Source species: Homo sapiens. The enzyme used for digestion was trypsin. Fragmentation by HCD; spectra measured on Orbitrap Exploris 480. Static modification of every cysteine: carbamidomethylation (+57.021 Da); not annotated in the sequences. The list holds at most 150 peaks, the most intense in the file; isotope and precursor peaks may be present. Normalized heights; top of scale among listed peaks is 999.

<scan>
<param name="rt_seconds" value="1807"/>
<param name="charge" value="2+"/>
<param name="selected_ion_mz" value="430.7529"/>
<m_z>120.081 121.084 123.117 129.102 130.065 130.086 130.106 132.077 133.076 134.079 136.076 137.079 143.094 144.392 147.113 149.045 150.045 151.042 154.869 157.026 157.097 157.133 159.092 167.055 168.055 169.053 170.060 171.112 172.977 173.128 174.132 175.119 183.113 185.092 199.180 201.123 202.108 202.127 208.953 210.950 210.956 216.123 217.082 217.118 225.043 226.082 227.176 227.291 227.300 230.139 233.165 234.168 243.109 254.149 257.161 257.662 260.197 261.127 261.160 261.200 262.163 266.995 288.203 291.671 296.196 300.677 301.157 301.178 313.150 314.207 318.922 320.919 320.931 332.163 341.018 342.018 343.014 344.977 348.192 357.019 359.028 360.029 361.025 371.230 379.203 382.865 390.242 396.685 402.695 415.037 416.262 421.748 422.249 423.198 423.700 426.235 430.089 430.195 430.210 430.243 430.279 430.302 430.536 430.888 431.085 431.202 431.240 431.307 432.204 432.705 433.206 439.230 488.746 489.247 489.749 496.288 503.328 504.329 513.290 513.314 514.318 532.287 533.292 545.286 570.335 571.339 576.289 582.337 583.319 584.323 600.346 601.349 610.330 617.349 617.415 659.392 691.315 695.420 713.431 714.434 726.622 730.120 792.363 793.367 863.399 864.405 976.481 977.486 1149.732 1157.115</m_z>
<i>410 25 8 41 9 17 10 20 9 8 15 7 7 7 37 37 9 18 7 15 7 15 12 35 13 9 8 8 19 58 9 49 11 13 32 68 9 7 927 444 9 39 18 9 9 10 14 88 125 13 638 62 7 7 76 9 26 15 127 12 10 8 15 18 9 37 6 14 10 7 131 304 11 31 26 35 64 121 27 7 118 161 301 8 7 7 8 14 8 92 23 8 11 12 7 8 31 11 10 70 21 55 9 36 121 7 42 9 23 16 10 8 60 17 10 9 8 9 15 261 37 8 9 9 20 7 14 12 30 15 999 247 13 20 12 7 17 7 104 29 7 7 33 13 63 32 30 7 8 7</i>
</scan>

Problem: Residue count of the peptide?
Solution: It contains 7 residues.

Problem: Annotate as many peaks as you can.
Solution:
  175.119 y1 +R
  288.203 y2 +L
  416.262 y3 +Q
  513.314 y4 +P
  257.161 y4^2
  600.346 y5 +S
  300.677 y5^2
  713.431 y6 +I
  261.160 b2 +FI
  348.192 b3 +S
  496.288 y4-NH3
  582.337 y5-H2O
  583.319 y5-NH3
  291.671 y5-H2O^2
  695.420 y6-H2O
  233.165 a2
  421.748 precursor-H2O^2
  157.097 SP-CO internal
  185.092 SP internal
  313.150 SPQ internal
  426.235 ISPQ internal
  120.081 imm. F
  121.084 imm. F isotope
  234.168 a2 isotope
  257.662 y4^2 isotope
  262.163 b2 isotope
  301.178 y5^2 isotope
  514.318 y4 isotope
  584.323 y5-NH3 isotope
  601.349 y5 isotope
  714.434 y6 isotope

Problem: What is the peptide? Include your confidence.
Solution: FISPQLR
How sure: 0.99
Probably co-isolated: LSIIATDHTYR [z=3] - b2 201.123, b3 314.207, y3 439.230, y4 576.289, y5 691.315, y6 792.363, y7 863.399, y8 976.481